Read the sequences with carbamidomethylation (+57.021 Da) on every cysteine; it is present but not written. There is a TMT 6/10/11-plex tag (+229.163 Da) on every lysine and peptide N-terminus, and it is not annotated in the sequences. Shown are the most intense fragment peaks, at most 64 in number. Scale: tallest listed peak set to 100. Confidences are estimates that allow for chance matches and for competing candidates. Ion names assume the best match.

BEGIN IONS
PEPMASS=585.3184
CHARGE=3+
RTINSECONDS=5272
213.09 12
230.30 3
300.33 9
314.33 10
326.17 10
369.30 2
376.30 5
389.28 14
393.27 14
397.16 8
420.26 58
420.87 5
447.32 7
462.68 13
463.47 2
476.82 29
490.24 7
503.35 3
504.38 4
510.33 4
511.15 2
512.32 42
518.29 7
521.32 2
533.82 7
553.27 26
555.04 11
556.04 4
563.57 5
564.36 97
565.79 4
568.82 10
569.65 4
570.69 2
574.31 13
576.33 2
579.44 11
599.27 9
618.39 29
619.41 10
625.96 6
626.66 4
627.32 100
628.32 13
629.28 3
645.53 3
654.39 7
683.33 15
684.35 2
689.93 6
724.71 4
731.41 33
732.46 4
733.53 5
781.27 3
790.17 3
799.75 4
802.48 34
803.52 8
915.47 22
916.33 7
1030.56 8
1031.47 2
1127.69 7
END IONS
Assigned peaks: 389.28 y3, 504.38 y4, 618.39 y5, 731.41 y6, 802.48 y7, 915.47 y8, 1030.56 y9, 1127.69 y10, 564.36 y10 2+, 393.27 b1, 490.24 b2, 627.32 b3, 314.33 b3 2+, 420.26 b5 2+, 476.82 b6 2+, 512.32 b7 2+, 568.82 b8 2+, 625.96 b9 2+, 683.33 b10 2+, 579.44 p-H2O 3+, 619.41 y5 M+1, 628.32 b3 M+1, 732.46 y6 M+1, 803.52 y7 M+1, 916.33 y8 M+1, 1031.47 y9 M+1
Proposed peptides: {"YPHPDIAINDTIR": "confident"}
Precursor error: -1.6 ppm | Bond coverage: 10 of 12 | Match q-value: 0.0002 | Protein match: 40S ribosomal protein S4 (PAPYR_1724, A0ABQ8UVP0) | Position in protein: 149-161 | Taxon: Paratrimastix pyriformis | Observed mass: 1752.933 Da

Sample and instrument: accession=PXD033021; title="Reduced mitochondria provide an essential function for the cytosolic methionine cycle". The analysed material came from Paratrimastix pyriformis. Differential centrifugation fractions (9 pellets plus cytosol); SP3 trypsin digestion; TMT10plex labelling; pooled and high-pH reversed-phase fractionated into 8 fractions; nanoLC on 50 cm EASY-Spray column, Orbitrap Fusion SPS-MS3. Experimental condition: material: cells; tmt channels: differential centrifugation subcellular fractions (LOPIT). Enzyme: trypsin. Fragmentation: CID; instrument: Orbitrap Fusion. Fragment tolerance: 0.5 m/z.